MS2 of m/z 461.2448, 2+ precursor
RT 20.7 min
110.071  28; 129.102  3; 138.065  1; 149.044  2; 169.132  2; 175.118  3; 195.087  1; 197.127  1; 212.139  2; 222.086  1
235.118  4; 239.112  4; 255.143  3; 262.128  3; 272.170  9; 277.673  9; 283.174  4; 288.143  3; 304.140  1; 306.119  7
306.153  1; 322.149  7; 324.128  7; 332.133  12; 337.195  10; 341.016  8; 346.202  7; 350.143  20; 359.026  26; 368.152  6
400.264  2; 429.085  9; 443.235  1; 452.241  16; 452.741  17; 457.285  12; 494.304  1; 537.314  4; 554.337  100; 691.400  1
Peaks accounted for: 110.071 imm H; 175.118 y1; 235.118 int. HP; 239.112 int. TH; 255.143 y2-NH3; 272.170 y2; 277.673 y5++; 283.174 int. PGK; 346.202 y6++; 350.143 b3-H2O; 368.152 b3; 400.264 y3; 452.241 precursor-H2O++; 452.741 precursor-H2O++ isotope; 457.285 y4; 537.314 y5-NH3; 554.337 y5; 691.400 y6
Candidates, best first: {"ETHPGKPR": "99%"}
PTMs: none | Elemental formula: C39H64N14O12 | Theoretical neutral mass: 920.4828 Da | Mass error: -8.4 ppm | Cleavages seen: 6 of 7 | Protein match: PDZ domain-containing protein MAGIX (MAGIX, Q9H6Y5) | Protein's organism: Homo sapiens | Measured neutral mass: 920.475 Da

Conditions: This sample is of Homo sapiens origin. Fragmentation = HCD.